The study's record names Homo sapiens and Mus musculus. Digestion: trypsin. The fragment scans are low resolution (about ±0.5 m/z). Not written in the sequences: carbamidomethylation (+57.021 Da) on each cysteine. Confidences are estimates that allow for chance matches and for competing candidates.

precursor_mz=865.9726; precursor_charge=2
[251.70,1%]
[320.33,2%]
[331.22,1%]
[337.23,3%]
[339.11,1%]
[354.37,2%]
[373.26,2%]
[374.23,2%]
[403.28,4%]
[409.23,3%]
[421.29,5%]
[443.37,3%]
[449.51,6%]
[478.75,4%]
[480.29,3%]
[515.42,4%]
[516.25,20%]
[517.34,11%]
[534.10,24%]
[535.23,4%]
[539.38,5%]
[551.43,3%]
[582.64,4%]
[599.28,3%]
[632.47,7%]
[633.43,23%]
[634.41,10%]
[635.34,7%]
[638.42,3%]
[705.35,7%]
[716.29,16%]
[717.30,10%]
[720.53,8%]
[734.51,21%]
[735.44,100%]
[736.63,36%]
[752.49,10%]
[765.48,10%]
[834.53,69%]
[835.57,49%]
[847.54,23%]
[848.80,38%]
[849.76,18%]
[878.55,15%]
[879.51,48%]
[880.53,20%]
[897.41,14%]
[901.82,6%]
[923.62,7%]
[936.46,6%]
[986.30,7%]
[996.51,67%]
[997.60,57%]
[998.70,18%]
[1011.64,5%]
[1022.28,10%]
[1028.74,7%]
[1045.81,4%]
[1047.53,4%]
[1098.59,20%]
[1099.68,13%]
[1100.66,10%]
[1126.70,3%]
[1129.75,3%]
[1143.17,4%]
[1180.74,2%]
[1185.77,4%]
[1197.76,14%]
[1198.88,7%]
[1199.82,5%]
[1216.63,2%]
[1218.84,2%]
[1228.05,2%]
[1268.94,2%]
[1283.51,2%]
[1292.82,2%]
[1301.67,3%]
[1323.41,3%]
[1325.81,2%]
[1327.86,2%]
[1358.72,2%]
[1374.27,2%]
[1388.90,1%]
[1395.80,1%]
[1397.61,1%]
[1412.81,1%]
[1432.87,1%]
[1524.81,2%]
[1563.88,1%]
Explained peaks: none made
Peptide: unknown
Neutral mass: 1729.931 Da